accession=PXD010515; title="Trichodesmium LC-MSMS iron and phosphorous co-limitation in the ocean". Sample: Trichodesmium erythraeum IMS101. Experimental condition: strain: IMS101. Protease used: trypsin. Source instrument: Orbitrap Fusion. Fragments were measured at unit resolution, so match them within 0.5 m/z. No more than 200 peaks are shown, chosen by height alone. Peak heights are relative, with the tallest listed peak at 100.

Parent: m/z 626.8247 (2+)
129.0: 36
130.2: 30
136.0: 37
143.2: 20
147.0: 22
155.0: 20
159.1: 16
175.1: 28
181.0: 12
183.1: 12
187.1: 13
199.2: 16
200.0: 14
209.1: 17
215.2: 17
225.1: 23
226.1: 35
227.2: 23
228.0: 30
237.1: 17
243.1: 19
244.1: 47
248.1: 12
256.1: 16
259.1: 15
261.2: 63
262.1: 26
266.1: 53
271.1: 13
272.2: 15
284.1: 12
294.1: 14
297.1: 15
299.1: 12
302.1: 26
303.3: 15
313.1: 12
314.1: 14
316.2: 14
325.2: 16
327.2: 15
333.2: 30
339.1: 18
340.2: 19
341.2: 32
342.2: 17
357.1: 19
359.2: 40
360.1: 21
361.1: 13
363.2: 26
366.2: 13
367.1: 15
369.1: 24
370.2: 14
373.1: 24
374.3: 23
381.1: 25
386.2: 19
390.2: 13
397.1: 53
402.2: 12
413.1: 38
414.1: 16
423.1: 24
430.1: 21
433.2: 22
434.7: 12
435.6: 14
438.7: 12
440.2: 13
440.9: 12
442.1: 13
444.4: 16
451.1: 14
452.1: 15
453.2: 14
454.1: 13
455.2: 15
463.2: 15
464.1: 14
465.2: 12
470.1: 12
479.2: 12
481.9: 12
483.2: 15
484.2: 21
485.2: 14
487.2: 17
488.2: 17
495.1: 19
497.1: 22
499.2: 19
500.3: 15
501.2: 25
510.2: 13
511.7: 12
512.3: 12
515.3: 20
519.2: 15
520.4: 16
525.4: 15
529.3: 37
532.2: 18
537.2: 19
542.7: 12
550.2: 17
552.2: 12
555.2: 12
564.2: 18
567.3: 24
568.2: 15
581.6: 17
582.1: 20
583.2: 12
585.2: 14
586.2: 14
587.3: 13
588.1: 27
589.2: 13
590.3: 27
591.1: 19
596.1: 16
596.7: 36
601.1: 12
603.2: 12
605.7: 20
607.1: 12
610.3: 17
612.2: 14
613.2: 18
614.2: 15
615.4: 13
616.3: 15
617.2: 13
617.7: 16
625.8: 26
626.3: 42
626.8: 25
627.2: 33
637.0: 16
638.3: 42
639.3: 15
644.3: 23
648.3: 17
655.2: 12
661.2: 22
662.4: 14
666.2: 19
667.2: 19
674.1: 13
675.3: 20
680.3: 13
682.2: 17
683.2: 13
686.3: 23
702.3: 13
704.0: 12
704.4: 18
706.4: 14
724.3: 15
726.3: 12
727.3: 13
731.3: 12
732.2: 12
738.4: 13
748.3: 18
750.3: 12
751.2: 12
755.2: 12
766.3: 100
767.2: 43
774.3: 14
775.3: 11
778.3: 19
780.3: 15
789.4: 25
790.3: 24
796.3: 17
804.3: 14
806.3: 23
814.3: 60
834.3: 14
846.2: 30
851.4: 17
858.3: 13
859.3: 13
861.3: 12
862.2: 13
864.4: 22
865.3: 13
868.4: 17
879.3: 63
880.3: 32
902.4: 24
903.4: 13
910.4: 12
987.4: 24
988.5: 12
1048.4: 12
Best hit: HQDWAQILNK (99%)
Chemical formula: C56H85N17O16
Intensity explained: 18%
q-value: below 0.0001
Protein match: Pyridine nucleotide-disulphide oxidoreductase dimerisation region (Tery_1612, Q115D3)
Species: Trichodesmium erythraeum
Peaks accounted for: 129.0 y1-18 | 147.0 y1 | 159.1 Imm-W | 243.1 y2-18 | 261.2 y2 | 266.1 b2 | 381.1 b3 | 487.2 y4 | 550.2 b4-17 | 567.3 b4 | 615.4 y5 | 638.3 b5 | 639.3 b5 isotope | 686.3 y6 | 748.3 b6-18 | 766.3 b6 | 767.2 b6 isotope | 861.3 b7-18 | 879.3 b7 | 880.3 b7 isotope | 987.4 y8 | 988.5 y8 isotope